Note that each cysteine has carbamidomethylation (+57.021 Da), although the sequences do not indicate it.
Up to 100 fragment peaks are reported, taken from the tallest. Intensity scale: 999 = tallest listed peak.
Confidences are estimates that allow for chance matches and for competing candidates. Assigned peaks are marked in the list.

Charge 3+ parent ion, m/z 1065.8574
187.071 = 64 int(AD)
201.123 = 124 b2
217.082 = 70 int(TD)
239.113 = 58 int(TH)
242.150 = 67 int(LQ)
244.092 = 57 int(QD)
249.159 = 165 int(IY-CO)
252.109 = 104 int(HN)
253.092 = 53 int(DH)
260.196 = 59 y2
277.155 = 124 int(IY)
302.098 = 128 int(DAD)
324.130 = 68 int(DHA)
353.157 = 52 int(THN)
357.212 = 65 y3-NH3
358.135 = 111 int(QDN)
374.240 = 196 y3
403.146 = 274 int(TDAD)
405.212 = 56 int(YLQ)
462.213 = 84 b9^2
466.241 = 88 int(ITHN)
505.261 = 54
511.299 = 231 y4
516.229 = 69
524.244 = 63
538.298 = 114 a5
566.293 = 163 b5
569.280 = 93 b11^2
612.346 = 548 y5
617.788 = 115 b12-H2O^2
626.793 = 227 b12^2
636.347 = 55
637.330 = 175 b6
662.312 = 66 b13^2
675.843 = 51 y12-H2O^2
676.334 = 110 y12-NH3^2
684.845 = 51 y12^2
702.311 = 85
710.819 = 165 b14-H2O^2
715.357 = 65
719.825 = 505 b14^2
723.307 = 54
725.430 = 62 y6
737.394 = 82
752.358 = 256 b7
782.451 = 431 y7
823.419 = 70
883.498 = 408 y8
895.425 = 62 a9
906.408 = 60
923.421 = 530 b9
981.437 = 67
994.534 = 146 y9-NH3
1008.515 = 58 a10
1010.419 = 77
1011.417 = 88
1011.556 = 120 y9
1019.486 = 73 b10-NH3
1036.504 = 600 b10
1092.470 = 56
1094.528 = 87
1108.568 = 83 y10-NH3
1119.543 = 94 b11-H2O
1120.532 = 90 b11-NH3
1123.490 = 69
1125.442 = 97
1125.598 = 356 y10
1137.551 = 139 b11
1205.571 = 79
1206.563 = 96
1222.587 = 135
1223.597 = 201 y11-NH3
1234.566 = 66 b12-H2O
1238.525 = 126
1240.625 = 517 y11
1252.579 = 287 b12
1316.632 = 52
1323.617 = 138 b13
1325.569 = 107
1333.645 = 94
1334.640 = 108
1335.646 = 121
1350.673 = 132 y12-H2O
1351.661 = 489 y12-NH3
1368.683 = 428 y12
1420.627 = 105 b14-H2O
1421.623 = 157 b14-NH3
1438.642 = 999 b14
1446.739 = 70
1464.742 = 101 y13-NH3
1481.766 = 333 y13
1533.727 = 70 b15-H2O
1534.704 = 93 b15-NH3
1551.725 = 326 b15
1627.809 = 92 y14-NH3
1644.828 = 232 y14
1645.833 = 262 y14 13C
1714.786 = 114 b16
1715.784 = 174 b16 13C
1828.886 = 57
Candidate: ISIDHADGNLTDADIYLQDNQTGITHNLK
Estimated confidence: high, 99%
Other contenders: none in contention
Error: +0.7 ppm
Explained intensity: 86%
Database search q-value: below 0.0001
Protein: T9SS C-terminal target domain-containing protein (Fjoh_3818, A5FD96)
Residues: 138-166
Order taken from the database: I1-S2, I3-H5, G8-N9, L28-K29

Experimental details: The sample is from Flavobacterium johnsoniae UW101. Experimental condition: strain: UW101; extract: SDS-PAGE gel bands, trypsin digest. Peptides were generated by digestion with trypsin. Spectrometer: Orbitrap Fusion Lumos.